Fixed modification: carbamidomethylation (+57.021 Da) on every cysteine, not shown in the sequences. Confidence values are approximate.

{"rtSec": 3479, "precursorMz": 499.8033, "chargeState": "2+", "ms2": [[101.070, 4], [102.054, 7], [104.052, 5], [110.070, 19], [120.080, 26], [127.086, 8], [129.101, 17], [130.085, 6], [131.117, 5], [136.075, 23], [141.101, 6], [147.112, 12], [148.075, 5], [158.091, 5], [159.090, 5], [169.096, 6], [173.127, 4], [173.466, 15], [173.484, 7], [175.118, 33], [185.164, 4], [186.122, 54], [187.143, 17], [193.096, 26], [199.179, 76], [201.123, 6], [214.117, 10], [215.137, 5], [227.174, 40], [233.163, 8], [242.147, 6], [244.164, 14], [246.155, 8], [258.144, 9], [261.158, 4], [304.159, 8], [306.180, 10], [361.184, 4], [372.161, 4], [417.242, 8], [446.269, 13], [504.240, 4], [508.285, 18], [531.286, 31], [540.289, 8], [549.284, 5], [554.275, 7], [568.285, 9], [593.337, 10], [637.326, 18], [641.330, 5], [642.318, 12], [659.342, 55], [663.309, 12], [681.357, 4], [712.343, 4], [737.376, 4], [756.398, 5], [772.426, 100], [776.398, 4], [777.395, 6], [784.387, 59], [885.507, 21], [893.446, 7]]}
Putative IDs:
1. LLLQNLER [confident]
Monoisotopic mass: 997.5920 Da | Explained intensity: 43% | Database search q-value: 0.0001
Peaks accounted for:
175.118 → y_1
304.159 → y_2
417.242 → y_3
531.286 → y_4
659.342 → y_5
772.426 → y_6
885.507 → y_7
227.174 → b_2
158.091 → y_1-NH3
641.330 → y_5-H2O
642.318 → y_5-NH3
199.179 → a_2
242.147 → int(LQ)
101.070 → Q immonium
102.054 → E immonium

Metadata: Sampled organism(s): Labeo rohita. Conditions of this sample: material: intestine tissue; treatment: vehicle (PBS injection); time: 48 hours post infection. Proteolysis: trypsin. MS2 spectra: HCD, acquired on Orbitrap Fusion.